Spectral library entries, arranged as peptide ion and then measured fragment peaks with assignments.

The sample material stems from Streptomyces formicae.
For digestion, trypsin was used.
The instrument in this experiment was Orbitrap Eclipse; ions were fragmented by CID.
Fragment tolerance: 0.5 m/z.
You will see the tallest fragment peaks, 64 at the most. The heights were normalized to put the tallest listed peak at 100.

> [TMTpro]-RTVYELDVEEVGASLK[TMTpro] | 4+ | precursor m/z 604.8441
{1055.63, 4} {1054.73, 4}
{1053.61, 4} {1052.59, 7}
{1049.61, 7}[b6-NH3] {963.54, 8}
{927.45, 5} {926.91, 5}
{918.89, 7} {918.41, 12}
{917.93, 11}[b14-H2O(2+)] {883.95, 5}
{848.42, 8} {847.91, 9}[b12(2+)]
{819.84, 9}[b11(2+)] {819.32, 7}
{792.52, 6} {770.39, 12}[b10(2+)]
{769.85, 10} {759.35, 3}
{720.82, 8} {705.47, 4}
{656.55, 6} {656.04, 12}
{651.44, 11} {650.30, 100}
{646.67, 5} {646.30, 6}
{640.79, 7} {633.79, 3}
{619.34, 4} {618.85, 5}
{618.46, 10}[y9(2+)] {612.80, 22}
{612.29, 15} {596.22, 24}
{594.44, 3} {591.82, 5}
{590.04, 5} {589.62, 15}
{589.24, 15} {588.12, 4}
{587.31, 9} {570.21, 3}
{569.73, 4} {567.60, 3}
{565.75, 50} {564.40, 22}[y2]
{546.84, 9} {546.30, 4}
{533.36, 4} {531.65, 7}
{522.56, 3} {522.16, 3}
{513.49, 5} {489.68, 6}
{482.29, 5} {452.31, 12}[y1 iso1]
{451.24, 81}[y1] {450.34, 3}
{425.18, 6} {418.27, 7}
{388.26, 4} {247.10, 4}
Estimated probability: 99%

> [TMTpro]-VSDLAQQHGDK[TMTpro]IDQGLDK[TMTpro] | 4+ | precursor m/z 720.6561
{1047.64, 6}[b7 iso1] {1046.55, 10}[b7]
{1009.56, 4} {1009.03, 5}
{980.51, 4}[y6 iso1] {979.53, 7}[y6]
{919.57, 5} {918.98, 5}
{918.46, 21}[b6] {917.94, 12}[y11(2+)]
{917.55, 8} {909.95, 14}
{909.50, 12} {909.16, 20}
{908.80, 45}[y11-H2O(2+)] {908.26, 47}
{907.83, 13} {907.49, 20}
{907.14, 5} {903.50, 4}
{903.11, 9} {902.80, 10}
{902.40, 10} {884.78, 5}
{878.65, 4} {865.46, 6}
{864.65, 4}[y5] {864.35, 5}
{859.47, 6} {849.55, 27}
{848.98, 9}[y10(2+)] {848.46, 12}
{847.42, 11}[y5-NH3] {820.97, 6}
{820.47, 5} {810.97, 22}
{790.41, 5}[b5] {772.81, 15}
{772.38, 13}[b5-H2O or b16(3+)] {763.83, 5}
{763.27, 20}[y8(2+)] {759.53, 13}
{759.03, 21}[y15(3+)] {758.64, 6}
{736.46, 9}[y4] {734.97, 7}
{734.66, 8}[b15(3+)] {712.27, 5}
{685.98, 5} {679.32, 4}
{678.73, 6} {678.39, 5}[b10(2+)]
{673.11, 100}[b13(3+)] {649.38, 8}
{634.85, 29} {612.33, 11}
{607.35, 10} {606.36, 19}[b3]
{597.39, 5} {596.91, 9}[b11(3+)]
{592.98, 5} {567.17, 4}[y2 iso1]
{566.37, 11}[y2] {451.32, 13}[y1]
Estimated probability: 99%

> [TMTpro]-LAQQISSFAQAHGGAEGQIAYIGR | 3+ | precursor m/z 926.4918
{1450.80, 36}[b11 iso1] {1449.74, 32}[b11]
{1400.63, 29} {1399.66, 21}[y14]
{1379.77, 15}[b10 iso1] {1378.67, 18}[b10]
{1330.60, 16} {1329.62, 61}
{1328.65, 50}[y13] {1312.69, 34}
{1312.13, 30} {1311.62, 40}
{1311.12, 34} {1310.65, 26}
{1310.12, 39} {1309.59, 34}
{1305.62, 47} {1302.61, 15}[b23(2+)]
{1274.06, 29} {1251.69, 13}[b9 iso1]
{1250.68, 19}[b9] {1218.07, 15}
{1217.55, 23}[b21(2+)] {1193.67, 24}
{1192.59, 94}[y12 iso1] {1191.56, 100}[y12]
{1181.49, 18} {1180.93, 38}[y23(2+)]
{1136.71, 43} {1136.04, 26}
{1135.54, 31}[b20(2+)] {1134.55, 28}[y11]
{1100.49, 26} {1043.95, 26}
{1006.48, 20}[y9] {951.47, 20}[b16(2+) or y19-H2O(2+)]
{892.15, 22} {891.65, 19}
{886.87, 26} {878.45, 25}
{877.42, 28}[y8] {874.45, 71}
{859.50, 16}[y8-H2O] {858.74, 14}
{858.37, 16}[b5] {851.40, 15}[b14(2+)]
{836.46, 16} {822.88, 16}[b13(2+)]
{794.50, 29} {793.93, 27}[b12(2+)]
{780.40, 16} {745.42, 31}[b4]
{725.89, 26} {725.36, 19}
{665.88, 13} {665.27, 28}[y13(2+)]
{664.78, 26} {626.33, 15}
{617.38, 17}[b3] {579.32, 14}[y5]
{548.34, 38} {489.26, 14}[b2]
{429.76, 17} {418.27, 16}[b1]
Estimated probability: 99%

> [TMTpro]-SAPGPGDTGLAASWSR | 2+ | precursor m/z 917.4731
{1679.78, 16} {1678.74, 24}
{1677.78, 20} {1676.79, 19}
{1675.77, 8} {1674.78, 8}
{1674.23, 2} {1673.73, 21}
{1672.74, 7} {1660.73, 2}[b15 iso1]
{1659.78, 5}[b15] {1658.74, 2}
{1604.73, 6} {1529.71, 5}
{1443.63, 4}[y15 iso1] {1442.66, 19}[y15]
{1424.63, 2}[y15-H2O] {1386.70, 3}[b13]
{1373.79, 2} {1372.61, 23}
{1372.12, 3} {1371.62, 100}[y14]
{1371.28, 7} {1368.59, 2}[b13-H2O]
{1354.60, 2} {1353.59, 3}[y14-H2O]
{1299.65, 7}[b12] {1275.60, 2}[y13 iso1]
{1274.58, 9}[y13] {1228.62, 7}[b11]
{1218.58, 2}[y12 iso1] {1217.57, 12}[y12]
{1157.59, 6}[b10] {1120.55, 2}[y11]
{1063.59, 2}[y10] {1045.43, 2}
{1044.45, 2}[b9] {987.40, 2}[b8]
{949.40, 9}[y9 iso1] {948.47, 60}[y9]
{930.43, 2}[y9-H2O] {908.90, 2}
{908.44, 9}[precursor-H2O(2+)] {902.50, 3}
{899.51, 9} {895.35, 3}
{887.48, 6}[b7 iso1] {886.52, 42}[b7]
{886.08, 2} {847.45, 4}[y8]
{722.33, 2} {721.79, 3}[y15(2+)]
{686.44, 6} {677.31, 5}[y6]
{617.40, 6}[b4] {606.27, 5}[y5]
{535.20, 4}[y4] {463.28, 31}[b2]
{445.32, 7}[b2-H2O] {435.27, 6}[a2]
{392.19, 18}[b1] {374.28, 3}
{364.16, 2}[a1] {305.22, 2}
Estimated probability: 99%